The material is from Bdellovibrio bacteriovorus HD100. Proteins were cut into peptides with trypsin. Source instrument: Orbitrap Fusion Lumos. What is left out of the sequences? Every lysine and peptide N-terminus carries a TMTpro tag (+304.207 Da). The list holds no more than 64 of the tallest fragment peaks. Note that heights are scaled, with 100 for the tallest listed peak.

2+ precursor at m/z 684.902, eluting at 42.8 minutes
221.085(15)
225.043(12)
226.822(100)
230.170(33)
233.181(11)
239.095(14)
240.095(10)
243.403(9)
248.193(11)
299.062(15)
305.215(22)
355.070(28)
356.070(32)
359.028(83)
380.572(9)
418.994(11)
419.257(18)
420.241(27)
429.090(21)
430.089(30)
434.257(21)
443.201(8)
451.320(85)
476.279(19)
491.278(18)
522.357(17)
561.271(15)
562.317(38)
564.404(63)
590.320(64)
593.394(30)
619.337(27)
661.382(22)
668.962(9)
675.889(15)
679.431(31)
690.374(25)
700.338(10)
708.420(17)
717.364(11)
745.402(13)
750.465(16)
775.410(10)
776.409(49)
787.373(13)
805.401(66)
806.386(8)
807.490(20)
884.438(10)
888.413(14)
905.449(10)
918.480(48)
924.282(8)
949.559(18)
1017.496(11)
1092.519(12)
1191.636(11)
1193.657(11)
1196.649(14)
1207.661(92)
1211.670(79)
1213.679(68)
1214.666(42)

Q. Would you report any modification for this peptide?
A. No.

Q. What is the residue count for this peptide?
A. A total of 8 residues.

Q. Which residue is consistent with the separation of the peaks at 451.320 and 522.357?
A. A difference of 71.037 is observed; it matches alanine (A), residue mass 71.037.

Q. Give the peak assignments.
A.
y1: 451.32
y2: 522.36
y3: 593.39
y4: 708.42
y5: 807.49
y7: 949.56
b1: 420.24
b2: 491.28
b3: 562.32
b4: 661.38
b5: 776.41
b7: 918.48
whole tag: 305.22

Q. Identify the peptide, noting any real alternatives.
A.
* DAAVDAAK (0.99)

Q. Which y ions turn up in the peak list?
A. y1, y2, y3, y4, y5 and y7.